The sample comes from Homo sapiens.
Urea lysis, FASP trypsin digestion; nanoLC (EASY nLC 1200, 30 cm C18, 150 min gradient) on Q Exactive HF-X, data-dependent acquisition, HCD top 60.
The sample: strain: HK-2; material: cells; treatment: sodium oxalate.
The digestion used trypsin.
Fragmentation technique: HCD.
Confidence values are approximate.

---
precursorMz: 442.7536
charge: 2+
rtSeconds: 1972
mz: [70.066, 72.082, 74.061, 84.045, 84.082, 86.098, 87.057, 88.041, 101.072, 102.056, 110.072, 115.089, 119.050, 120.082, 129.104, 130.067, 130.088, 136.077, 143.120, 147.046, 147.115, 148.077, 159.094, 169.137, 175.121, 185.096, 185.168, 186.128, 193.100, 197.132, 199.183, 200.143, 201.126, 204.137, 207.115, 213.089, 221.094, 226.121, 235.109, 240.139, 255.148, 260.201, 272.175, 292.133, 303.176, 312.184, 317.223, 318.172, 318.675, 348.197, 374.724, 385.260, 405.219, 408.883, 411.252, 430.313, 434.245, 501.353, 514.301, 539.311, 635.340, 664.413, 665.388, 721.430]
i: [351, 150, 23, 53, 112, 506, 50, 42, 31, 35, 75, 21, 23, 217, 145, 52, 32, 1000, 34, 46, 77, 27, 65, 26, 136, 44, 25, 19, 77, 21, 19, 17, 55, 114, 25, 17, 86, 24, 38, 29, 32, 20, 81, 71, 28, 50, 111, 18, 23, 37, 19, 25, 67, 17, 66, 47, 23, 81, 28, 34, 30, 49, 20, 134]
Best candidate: YGYALLGK - 0.80
What each peak is:
84.08	Imm-K-NH3
86.10	Imm-L/I
129.10	y1-H2O
130.09	y1-NH3
136.08	Imm-Y
147.12	y1
186.13	y2-H2O
193.10	a2
204.14	y2
207.12	internal YA-CO
221.09	b2
235.11	internal YA
292.13	internal GYA
317.22	y3
348.20	internal YAL
405.22	internal GYAL
430.31	y4
434.25	parent-NH3^2+
664.41	y6
721.43	y7